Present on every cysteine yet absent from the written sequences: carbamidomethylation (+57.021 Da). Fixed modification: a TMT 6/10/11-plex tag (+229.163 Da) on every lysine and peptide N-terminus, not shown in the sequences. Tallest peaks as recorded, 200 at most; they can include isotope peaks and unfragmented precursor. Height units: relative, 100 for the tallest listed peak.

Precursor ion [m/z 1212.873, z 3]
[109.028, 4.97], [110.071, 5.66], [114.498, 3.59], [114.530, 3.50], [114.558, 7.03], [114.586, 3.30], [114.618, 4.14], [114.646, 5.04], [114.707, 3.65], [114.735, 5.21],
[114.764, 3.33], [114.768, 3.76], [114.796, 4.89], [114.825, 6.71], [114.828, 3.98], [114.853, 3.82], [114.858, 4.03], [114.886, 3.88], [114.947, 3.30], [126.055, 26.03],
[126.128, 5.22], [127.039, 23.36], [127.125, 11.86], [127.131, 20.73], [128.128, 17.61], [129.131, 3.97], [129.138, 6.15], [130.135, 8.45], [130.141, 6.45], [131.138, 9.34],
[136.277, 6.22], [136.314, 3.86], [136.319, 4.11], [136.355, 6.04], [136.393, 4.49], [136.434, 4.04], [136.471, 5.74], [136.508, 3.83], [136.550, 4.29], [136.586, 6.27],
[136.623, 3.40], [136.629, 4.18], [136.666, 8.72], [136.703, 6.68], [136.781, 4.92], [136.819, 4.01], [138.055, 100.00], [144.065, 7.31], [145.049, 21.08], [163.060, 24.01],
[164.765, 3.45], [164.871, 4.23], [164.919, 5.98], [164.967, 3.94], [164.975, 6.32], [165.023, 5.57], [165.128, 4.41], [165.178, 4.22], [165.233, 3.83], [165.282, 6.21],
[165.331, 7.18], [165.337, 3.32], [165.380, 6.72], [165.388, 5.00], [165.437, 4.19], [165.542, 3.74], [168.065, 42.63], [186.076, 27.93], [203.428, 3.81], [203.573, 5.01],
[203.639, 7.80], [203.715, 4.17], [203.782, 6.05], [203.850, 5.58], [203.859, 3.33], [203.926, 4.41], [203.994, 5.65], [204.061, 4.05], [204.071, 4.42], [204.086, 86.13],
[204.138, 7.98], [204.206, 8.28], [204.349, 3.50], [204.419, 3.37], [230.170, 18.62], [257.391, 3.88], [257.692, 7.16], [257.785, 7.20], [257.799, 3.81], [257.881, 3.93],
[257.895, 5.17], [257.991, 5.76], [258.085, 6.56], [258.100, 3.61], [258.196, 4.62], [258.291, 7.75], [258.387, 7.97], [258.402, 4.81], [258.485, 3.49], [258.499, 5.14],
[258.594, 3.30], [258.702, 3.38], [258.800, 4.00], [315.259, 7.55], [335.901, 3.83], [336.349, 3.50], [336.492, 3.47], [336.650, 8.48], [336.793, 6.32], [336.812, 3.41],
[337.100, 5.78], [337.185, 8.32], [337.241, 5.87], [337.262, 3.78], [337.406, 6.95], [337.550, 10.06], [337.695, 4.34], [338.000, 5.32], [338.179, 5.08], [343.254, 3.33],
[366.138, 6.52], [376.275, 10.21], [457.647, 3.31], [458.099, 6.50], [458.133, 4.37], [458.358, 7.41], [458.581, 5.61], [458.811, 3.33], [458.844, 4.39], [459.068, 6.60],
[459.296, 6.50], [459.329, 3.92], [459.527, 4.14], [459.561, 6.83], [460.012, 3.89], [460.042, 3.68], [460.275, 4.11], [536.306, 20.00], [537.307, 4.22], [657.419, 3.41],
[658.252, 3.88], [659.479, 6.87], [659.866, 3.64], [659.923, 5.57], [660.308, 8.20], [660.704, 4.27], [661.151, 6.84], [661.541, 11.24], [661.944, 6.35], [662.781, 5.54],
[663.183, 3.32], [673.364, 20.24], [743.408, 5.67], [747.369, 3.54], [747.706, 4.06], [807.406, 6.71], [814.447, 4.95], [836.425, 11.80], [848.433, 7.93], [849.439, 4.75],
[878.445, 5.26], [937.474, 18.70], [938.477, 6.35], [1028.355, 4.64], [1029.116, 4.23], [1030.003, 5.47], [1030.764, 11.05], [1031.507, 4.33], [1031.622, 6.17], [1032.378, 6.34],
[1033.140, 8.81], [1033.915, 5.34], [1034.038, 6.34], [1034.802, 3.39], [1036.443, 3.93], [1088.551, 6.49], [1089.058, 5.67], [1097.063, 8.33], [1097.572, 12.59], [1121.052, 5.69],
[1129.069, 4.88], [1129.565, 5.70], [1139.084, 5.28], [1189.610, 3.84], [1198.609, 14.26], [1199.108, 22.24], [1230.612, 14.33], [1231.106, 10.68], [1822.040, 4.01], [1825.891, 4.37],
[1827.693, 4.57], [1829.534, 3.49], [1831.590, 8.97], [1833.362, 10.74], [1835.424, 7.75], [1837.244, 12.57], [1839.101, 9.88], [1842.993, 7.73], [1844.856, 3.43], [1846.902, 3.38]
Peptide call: LM[Oxidation]STEASQN[Glycan:HexNAc2Hex6]ITYHCK isolated at M+1
Est. probability: 90%
Modifications: oxidation on M2 and an N-glycan of composition HexNAc2Hex6 on N9
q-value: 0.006
Taxon: Mus musculus
Neutral mass: 3635.597 Da (M+1 peak)
Residues the ladder does not order: L1-E5, S7-I10
Peaks accounted for:
* 376.275 = y1 +K
* 536.306 = y2 +C
* 673.364 = y3 +H
* 337.185 = y3^2
* 836.425 = y4 +Y
* 937.474 = y5 +T
* 807.406 = b5
* 878.445 = b6 +A
* 743.408 = b5-CH4SO
* 814.447 = b6-CH4SO
* 315.259 = a1
* 138.055 = ox HexNAc fragment
* 144.065 = ox HexNAc fragment
* 168.065 = ox HexNAc-2H2O
* 186.076 = ox HexNAc-H2O
* 204.086 = ox HexNAc
* 366.138 = ox HexHexNAc
* 1129.069 = Y0^2
* 1230.612 = Y1^2
* 110.071 = Imm-H
* 230.170 = cleaved tag
* 126.128 = reporter
* 127.125 = reporter
* 127.131 = reporter
* 128.128 = reporter
* 129.131 = reporter
* 129.138 = reporter
* 130.135 = reporter
* 130.141 = reporter
* 131.138 = reporter
* 537.307 = y2 13C
* 938.477 = y5 13C
* 1129.565 = Y0^2 13C
* 1231.106 = Y1^2 13C

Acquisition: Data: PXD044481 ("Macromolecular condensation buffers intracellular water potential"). The specimen is from Mus musculus. Sample conditions: material: primary lung fibroblasts; tmt channels: control, hypoosmotic, hyperosmotic, low temperature, high temperature (duplicates) mixed in one run. Cleaved with trypsin. Run on Q Exactive, fragmented with HCD.